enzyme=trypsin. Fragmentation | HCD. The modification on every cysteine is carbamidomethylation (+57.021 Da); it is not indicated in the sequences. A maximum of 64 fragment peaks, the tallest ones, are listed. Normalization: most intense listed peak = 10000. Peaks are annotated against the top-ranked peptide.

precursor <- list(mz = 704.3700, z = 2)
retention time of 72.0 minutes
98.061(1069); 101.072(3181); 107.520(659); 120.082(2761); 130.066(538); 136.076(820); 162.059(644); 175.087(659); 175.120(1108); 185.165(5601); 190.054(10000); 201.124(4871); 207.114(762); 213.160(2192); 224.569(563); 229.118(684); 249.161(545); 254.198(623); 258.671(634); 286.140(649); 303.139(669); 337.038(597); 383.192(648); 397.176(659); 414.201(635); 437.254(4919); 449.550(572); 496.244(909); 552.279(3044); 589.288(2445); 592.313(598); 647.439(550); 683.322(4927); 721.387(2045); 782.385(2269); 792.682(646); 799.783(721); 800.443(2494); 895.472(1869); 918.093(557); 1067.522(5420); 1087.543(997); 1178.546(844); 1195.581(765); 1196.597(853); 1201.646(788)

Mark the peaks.
* 175.120 = y1 +R
* 437.254 = y3 +VY
* 552.279 = y4 +N(+0.98)
* 683.322 = y5 +M
* 782.385 = y6 +V
* 895.472 = y7 +L
* 1067.522 = y9 +GD
* 1195.581 = y10 +Q
* 213.160 = b2 +VL
* 1178.546 = y10-NH3
* 589.288 = y10-H2O 2+
* 496.244 = b5-NH3
* 185.165 = a2
* 201.124 = internal DL-CO
* 229.118 = internal DL
* 286.140 = internal GDL
* 414.201 = internal LQGD
* 101.072 = immonium Q
* 136.076 = immonium Y

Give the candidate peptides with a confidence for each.
VLQGDLVMN(+0.98)VYR (confidence 0.99)

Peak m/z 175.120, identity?
m/z 175.120, ion y1, the last residue (R), charge 1+.

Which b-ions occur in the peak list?
b2.

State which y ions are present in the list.
y1, y3, y4, y5, y6, y7, y9 and y10.

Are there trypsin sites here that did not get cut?
No missed cleavages.